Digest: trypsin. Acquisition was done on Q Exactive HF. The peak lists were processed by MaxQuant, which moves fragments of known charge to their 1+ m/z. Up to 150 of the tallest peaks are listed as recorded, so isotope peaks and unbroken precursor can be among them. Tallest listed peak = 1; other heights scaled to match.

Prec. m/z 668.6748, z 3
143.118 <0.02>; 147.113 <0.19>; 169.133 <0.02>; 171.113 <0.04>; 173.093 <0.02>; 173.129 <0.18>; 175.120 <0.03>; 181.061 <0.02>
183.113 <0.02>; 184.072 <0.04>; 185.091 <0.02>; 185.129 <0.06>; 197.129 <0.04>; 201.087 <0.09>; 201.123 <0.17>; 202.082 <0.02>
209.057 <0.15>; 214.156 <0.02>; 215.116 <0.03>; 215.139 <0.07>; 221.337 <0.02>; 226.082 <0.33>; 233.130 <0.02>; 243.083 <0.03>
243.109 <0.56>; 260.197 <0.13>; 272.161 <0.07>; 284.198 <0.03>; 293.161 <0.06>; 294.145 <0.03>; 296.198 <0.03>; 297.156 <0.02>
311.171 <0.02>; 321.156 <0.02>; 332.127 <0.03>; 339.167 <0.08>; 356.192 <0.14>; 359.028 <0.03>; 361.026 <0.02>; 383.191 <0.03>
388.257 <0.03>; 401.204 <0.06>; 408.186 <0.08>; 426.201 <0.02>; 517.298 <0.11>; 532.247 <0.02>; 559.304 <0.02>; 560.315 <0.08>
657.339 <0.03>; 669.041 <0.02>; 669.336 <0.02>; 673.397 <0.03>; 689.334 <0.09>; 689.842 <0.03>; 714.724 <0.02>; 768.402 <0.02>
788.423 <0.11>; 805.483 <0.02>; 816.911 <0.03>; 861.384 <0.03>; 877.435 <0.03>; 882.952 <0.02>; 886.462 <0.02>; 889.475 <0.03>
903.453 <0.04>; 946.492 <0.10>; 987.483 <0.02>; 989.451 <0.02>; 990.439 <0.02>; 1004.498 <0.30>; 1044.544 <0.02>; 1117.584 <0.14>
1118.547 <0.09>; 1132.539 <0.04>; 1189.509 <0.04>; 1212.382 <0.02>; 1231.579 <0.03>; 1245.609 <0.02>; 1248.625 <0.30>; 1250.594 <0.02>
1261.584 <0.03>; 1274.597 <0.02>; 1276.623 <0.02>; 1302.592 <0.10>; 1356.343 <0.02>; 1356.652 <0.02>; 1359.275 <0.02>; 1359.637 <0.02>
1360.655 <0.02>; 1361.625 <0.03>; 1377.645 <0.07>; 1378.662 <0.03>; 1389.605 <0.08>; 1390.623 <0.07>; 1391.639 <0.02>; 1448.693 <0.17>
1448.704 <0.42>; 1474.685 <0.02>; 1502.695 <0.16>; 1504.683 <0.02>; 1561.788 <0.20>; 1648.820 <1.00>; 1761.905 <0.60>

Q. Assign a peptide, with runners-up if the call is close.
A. NQISLAEMITDRDEGALK
Assignment confidence: confident, 99%
Close rivals: none close

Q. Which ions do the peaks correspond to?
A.
1648.82  y(15)
1761.91  y(16)
243.11  b(2)
1448.70  y(13)
226.08  b(2)-NH3
1248.63  y(11)
1004.50  y(9)
1561.79  y(14)
147.11  y(1)
173.13  int. IS-CO
201.12  int. IS
356.19  b(3)
1117.58  y(10)
260.20  y(2)
788.42  y(7)
517.30  y(5)
201.09  int. AE
689.33  y(12)++
339.17  b(3)-NH3
272.16  int. SLA
215.14  int. IT
185.13  int. LA
401.20  int. SLAE
197.13  int. IT-H2O
903.45  y(8)
388.26  y(4)
332.13  int. AEM
215.12  a(2)
987.48  y(9)-NH3
173.09  int. AE-CO
426.20  b(4)-NH3
183.11  int. IS-H2O

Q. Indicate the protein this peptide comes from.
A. Nucleosome assembly protein (BJF96_g5876, A0AA45AKH8), residues 190 to 207; the same sequence is also encoded elsewhere (other genes: 1).